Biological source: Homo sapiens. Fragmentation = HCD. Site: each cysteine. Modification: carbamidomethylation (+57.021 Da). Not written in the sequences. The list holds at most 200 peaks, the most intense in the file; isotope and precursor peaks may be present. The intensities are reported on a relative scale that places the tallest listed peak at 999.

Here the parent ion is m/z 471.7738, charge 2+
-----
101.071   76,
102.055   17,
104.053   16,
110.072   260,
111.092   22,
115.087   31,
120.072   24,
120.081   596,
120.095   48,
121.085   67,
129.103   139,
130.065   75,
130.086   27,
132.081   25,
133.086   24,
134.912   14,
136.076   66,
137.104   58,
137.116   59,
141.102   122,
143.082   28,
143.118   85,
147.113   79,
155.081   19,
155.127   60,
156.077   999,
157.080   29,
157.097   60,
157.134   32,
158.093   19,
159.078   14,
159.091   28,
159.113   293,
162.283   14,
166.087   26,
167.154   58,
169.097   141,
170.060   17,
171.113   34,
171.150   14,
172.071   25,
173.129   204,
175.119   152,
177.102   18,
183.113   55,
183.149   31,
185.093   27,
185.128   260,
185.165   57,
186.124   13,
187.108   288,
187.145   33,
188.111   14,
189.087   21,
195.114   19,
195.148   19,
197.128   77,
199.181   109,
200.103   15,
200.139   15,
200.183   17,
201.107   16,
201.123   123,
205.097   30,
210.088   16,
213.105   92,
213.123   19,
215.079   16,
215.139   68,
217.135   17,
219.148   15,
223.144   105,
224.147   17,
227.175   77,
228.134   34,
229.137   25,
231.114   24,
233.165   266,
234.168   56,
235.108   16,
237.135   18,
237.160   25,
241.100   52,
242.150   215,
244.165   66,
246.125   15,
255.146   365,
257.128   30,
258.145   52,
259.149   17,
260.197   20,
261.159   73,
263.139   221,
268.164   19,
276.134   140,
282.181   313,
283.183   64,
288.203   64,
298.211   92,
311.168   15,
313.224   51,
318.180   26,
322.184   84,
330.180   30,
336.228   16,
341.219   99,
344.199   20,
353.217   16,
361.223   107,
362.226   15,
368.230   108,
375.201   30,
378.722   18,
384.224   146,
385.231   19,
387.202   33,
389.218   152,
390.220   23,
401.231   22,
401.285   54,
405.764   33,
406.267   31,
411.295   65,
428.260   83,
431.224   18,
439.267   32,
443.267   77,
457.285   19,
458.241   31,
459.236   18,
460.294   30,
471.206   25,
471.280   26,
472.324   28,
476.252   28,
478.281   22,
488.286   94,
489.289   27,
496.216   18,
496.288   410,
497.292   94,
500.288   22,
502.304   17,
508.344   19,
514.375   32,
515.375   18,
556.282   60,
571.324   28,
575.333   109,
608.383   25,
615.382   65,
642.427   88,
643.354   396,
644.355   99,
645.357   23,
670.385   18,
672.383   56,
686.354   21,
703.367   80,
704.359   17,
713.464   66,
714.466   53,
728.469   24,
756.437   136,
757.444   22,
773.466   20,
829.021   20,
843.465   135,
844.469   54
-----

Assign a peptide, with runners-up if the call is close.
VSLFGALVH
Assignment confidence: 99%
Other contenders: none in contention

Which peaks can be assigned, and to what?
156.077 y1, 120.081 imm. F, 496.288 y5, 643.354 y6, 255.146 y2, 282.181 b3-18, 159.113 a2, 187.108 b2, 233.165 LF-28 internal, 110.072 imm. H, 185.128 AL internal, 242.150 GAL internal, 173.129 SL-28 internal, 389.218 LFGA internal, 169.097 b2-18, 276.134 FGA internal, 756.437 y7, 843.465 y8, 201.123 SL internal, 368.230 y3, 341.219 GALV internal, 644.355 y6 13C, 497.292 y5 13C, 322.184 y6^2, 261.159 LF internal, 121.085 imm. F 13C, 283.183 b3-18 13C, 234.168 LF-28 internal 13C, 183.113 SL-18 internal, 844.469 y8 13C, 157.134 AL-28 internal, 439.267 y4, 205.097 FG internal, 157.080 y1 13C, 318.180 LFG internal, 645.357 y6 13C2, 390.220 LFGA internal 13C, 757.444 y7 13C, 237.135 y2-18, 378.722 y7^2, 177.102 FG-28 internal, 188.111 b2 13C

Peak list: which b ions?
b2.

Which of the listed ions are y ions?
y1, y2, y3, y4, y5, y6, y7 and y8.

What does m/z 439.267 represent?
At m/z 439.267: y4, corresponding to the last 4 residues (ALVH), charge 1+.

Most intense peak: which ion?
The ion y1 gives the peak at m/z 156.077; it corresponds to the last residue (H), charge 1+.